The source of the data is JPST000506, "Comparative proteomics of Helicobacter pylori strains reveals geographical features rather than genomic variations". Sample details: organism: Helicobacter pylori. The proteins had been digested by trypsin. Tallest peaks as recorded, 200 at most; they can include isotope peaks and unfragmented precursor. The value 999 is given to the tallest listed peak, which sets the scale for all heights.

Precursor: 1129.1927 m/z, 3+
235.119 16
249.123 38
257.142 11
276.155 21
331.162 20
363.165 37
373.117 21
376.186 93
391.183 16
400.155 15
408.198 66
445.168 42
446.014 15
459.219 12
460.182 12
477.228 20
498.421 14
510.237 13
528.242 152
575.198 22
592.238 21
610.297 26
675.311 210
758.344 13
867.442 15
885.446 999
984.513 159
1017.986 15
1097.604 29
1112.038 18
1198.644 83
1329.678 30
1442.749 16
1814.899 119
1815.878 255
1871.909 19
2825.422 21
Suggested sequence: DIFTNNDC(cam)AIGNVHPC(cam)DIMTLVPIFHDEK
Confidence: 0.90
Modifications: carbamidomethylation on C8 and carbamidomethylation on C16 | Calculated mass: 3384.5577 Da | Intensity explained: 77% | Bond coverage: 11 of 28 | Measured neutral mass: 3384.556 Da
Ion assignments: 235.119: internal-HP, 249.123: internal-FT, 276.155: y2, 363.165: internal-FTN, 373.117: internal-PC(cam)D, 376.186: b3, 391.183: y3, 408.198: internal-GNVH, 445.168: internal-TNND, 459.219: b4-H2O, 477.228: b4, 528.242: y4, 610.297: internal-PIFHD, 675.311: y5, 867.442: y7-H2O, 885.446: y7, 984.513: y8, 1097.604: y9, 1198.644: y10, 1329.678: y11